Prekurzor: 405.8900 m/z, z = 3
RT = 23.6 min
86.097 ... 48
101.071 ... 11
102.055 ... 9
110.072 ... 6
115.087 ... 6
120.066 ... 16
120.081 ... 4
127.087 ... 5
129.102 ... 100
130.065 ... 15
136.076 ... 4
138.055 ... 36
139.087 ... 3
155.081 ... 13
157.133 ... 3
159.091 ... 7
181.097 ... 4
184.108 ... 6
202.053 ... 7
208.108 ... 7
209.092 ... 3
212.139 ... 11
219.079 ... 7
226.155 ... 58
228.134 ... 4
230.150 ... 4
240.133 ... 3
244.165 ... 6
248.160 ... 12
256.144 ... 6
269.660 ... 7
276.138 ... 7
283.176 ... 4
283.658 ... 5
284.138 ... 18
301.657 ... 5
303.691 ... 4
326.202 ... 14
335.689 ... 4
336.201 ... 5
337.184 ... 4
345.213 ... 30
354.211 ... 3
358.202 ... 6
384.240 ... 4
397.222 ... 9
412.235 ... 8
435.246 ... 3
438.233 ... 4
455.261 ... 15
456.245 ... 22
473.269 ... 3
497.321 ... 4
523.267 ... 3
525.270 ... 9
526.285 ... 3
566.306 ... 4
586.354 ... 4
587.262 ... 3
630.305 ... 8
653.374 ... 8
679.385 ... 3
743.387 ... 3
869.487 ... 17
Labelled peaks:
mz,ion
86.097,imm L/I
101.071,imm Q
102.055,y1-H2O
120.066,y1
155.081,b2-CH4SO
159.091,imm W
219.079,b2
228.134,y4-H2O++
230.150,y2-H2O
248.160,y2
283.176,b3-CH4SO
345.213,y3
354.211,int(QPK)
397.222,int(PWI)
412.235,int(KPW)
435.246,y7++
455.261,y4-H2O
456.245,y4-NH3
473.269,y4
566.306,b5-CH4SO
586.354,y5
630.305,b5
743.387,b6
869.487,y7
Interpretation: AM(+15.99)KPWIQPKT
Assignment confidence: 0.99
Modifications: oxidation on M2; Cleavages seen: 7 of 9; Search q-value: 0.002; Protein: Alpha-S2-casein (CSN1S2, P02663); Position in protein: 204-213; Cleavage: one end was not made by the enzyme

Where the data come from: Species listed for the study: Bos taurus and Ovis aries. The proteins were cleaved with trypsin. What were the spectra measured on? Q Exactive.